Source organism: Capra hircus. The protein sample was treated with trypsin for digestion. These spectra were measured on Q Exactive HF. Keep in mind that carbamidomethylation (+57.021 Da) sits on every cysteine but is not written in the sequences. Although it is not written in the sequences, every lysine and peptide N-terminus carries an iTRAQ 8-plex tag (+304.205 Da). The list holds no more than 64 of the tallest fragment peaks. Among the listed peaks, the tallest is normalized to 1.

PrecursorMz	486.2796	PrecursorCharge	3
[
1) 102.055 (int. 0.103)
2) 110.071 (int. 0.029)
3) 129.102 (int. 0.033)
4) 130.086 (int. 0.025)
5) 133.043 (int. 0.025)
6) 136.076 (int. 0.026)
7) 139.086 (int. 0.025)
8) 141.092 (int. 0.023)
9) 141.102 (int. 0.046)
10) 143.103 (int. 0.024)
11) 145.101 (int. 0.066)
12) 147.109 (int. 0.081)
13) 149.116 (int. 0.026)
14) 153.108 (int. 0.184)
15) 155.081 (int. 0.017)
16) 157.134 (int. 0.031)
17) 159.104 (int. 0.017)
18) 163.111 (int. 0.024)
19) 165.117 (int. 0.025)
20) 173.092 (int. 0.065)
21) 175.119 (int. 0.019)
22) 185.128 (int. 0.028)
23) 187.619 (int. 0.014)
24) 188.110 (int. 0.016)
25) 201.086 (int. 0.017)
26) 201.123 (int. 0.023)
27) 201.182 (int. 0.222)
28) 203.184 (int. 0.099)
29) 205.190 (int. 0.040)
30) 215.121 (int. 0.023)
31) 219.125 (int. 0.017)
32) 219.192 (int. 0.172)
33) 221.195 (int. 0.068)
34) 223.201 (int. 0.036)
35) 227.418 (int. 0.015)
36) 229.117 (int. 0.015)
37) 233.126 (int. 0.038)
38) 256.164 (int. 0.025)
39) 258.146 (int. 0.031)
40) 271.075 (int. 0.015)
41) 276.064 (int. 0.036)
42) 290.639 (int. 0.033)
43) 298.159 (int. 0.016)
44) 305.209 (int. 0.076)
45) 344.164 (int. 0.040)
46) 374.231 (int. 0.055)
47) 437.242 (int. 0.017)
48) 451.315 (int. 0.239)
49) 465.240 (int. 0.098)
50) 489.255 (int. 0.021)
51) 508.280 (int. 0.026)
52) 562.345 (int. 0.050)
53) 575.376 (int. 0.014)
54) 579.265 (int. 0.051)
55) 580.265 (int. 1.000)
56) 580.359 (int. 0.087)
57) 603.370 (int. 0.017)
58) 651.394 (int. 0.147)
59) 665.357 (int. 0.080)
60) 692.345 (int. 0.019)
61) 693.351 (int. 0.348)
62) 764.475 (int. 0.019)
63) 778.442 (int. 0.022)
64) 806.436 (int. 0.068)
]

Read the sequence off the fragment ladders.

For the precursor at m/z 486.2796 in charge state 3+, the neutral mass is 1455.817 Da.

y series from the C-terminal end, starting value H2O + H+ (19.018):
y1 451.315: +432.297 = K(+304.21)
y2 580.359: +129.044 = E
y3 651.394: +71.035 = A
y4 764.475: +113.081 = L/I
Last y ion to whole peptide (MH+): 692.35 = an open gap

b-ion ladder, read starting at the N-terminus, from a single proton (1.007):
b1 465.240: +464.233 = C(+57.02) with the terminal +304.21
b2 580.265: +115.025 = possibly D
b3 693.351: +113.086 = L/I
b4 806.436: +113.085 = L/I
Last b ion to MH+ minus water: 632.38 = an open gap

Partial sequence: C<gap 115.025>LLAEK. Each L may be isoleucine.

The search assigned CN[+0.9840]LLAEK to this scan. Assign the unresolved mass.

N[+0.9840] accounts for the 115.025 gap (calc. 115.027).
The peptide's calculated mass is 1455.822 Da.

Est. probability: 99%
Peak identities: y1 at 451.315, y2 at 580.359, y3 at 651.394, y4 at 764.475, b1 at 465.240, b2 at 580.265, b3 at 693.351, b4 at 806.436, y2-18 at 562.345, y4-17^2 at 374.231, a1 at 437.242, a3 at 665.357, a4 at 778.442, LA-28 internal at 157.134, AE-28 internal at 173.092, LA internal at 185.128, AE internal at 201.086, N[+0.9840]L-28 internal at 201.123, N[+0.9840]L internal at 229.117, imm(E) at 102.055, imm(C(cam)) at 133.043, whole tag at 305.209